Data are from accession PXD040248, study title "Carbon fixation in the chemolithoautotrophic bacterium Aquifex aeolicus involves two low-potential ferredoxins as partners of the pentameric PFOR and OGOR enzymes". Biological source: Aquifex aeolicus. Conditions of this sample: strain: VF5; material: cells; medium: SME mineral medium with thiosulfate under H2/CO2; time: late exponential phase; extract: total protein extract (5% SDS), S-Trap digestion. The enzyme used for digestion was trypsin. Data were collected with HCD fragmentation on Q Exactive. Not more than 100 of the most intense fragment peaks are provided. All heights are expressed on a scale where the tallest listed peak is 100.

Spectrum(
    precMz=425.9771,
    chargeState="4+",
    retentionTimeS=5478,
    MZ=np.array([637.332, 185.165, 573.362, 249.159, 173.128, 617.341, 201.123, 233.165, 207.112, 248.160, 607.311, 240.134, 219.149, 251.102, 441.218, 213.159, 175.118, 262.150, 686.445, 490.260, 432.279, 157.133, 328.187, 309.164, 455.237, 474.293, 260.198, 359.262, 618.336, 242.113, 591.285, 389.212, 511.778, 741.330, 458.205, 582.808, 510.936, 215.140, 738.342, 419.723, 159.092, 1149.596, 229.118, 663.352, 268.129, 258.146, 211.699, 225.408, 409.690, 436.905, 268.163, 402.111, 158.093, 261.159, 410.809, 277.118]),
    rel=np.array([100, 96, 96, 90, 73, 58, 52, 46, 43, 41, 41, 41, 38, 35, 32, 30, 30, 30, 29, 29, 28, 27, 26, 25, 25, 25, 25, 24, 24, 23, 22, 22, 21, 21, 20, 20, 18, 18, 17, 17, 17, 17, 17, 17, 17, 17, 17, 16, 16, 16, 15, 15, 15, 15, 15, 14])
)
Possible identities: {"GLPPNAELAFHIHER": 0.90}
Molecular formula: C77H117N23O21; Calculated monoisotopic mass: 1699.8794 Da; Precursor error: -0.1 ppm; Backbone bonds with an ion: 7 of 14; Protein: Superoxide dismutase [Cu-Zn] 2 (sodC2, O66602); Residues: 57-71; Order taken from the database: G1-L2, P4-E7, F10-I12, H13-E14
Assigned peaks: 158.093 [y1-NH3], 175.118 [y1], 268.163 [b3], 419.723 [y6++], 441.218 [y3], 455.237 [y7++], 510.936 [y13+++], 511.778 [y8++]